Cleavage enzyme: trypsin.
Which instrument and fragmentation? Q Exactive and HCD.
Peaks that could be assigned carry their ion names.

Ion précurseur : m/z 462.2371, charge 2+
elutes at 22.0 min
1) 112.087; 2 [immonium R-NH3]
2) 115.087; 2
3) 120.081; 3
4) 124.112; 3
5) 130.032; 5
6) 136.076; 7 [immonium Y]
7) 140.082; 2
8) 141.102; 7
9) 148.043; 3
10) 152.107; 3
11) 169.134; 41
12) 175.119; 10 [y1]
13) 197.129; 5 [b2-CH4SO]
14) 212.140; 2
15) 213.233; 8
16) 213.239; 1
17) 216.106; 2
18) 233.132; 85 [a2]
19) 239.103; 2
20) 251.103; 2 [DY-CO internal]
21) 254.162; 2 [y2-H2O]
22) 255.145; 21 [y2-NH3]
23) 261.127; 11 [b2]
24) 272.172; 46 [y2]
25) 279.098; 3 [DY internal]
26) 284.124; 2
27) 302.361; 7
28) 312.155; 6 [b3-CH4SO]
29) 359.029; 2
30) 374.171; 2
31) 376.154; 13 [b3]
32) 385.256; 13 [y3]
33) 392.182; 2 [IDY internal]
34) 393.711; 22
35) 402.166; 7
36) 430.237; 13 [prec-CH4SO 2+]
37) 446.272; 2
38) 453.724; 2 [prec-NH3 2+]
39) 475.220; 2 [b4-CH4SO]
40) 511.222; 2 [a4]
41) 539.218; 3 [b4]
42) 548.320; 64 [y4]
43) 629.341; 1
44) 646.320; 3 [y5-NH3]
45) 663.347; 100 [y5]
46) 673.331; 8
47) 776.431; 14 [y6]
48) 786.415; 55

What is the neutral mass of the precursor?
It comes to 922.460 Da, via (m/z − 1.00728) × 2.

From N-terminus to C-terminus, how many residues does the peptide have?
The peptide has 7 residues.

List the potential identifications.
M(ox)IDYIPR
Assignment confidence: confident

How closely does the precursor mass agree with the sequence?
The theoretical value, m/z 462.2364, yields a relative error of +1.5 ppm.

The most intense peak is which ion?
The ion observed at m/z 663.347 is y5. It represents the last 5 residues (DYIPR), charge 1+.

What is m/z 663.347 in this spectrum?
It is y5 at m/z 663.347: the last 5 residues (DYIPR), charge 1+.